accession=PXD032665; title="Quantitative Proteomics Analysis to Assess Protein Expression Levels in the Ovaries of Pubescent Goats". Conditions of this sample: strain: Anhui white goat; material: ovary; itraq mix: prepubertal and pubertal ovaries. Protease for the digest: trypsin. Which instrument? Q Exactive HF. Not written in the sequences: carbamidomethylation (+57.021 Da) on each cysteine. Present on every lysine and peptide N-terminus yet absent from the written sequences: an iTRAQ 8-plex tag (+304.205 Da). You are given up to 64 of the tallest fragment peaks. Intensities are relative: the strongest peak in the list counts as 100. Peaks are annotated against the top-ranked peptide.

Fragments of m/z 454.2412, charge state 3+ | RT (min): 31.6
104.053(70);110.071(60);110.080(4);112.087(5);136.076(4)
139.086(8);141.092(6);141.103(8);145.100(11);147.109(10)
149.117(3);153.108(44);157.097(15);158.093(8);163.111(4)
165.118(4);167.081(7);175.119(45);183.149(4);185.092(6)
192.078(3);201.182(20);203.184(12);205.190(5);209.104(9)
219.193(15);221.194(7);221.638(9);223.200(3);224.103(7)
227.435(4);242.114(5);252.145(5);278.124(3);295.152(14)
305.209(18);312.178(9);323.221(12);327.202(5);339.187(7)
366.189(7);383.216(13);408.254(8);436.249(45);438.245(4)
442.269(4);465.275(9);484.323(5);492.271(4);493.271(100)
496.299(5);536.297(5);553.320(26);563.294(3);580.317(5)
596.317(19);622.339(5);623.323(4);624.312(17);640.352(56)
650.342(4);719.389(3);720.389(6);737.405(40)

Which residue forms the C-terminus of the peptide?
R = arginine.

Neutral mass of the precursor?
Evaluating 3 × (m/z − 1.00728) gives 1359.702 Da.

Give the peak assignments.
104.053: imm. M; 110.071: imm. H; 112.087: imm. R-NH3; 157.097: internal-PS-CO; 158.093: y1-NH3; 167.081: internal-PS-H2O; 175.119: y1; 185.092: internal-PS; 209.104: internal-AH; 224.103: internal-PSG-H2O; 242.114: internal-PSG; 295.152: y2-NH3; 312.178: y2; 366.189: y3-NH3; 383.216: y3; 408.254: a1; 436.249: b1; 465.275: a2; 493.271: b2; 496.299: y4; 536.297: y5-NH3; 553.320: y5; 563.294: internal-PSGLAH; 596.317: a3; 622.339: y6-H2O; 623.323: y6-NH3; 624.312: b3; 640.352: y6; 719.389: y7-H2O; 737.405: y7

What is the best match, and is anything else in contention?
  MGMPSGLAHR [99%]

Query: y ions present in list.
y1, y2, y3, y4, y5, y6 and y7.

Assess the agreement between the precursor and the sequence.
The theoretical value, m/z 454.2425, yields a relative error of -3.0 ppm.

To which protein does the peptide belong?
Pyrroline-5-carboxylate reductase 3 (A0A8C2NNH9), residues 200 to 209 (not unique: other genes encoding it, 2).

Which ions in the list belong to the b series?
b1, b2 and b3.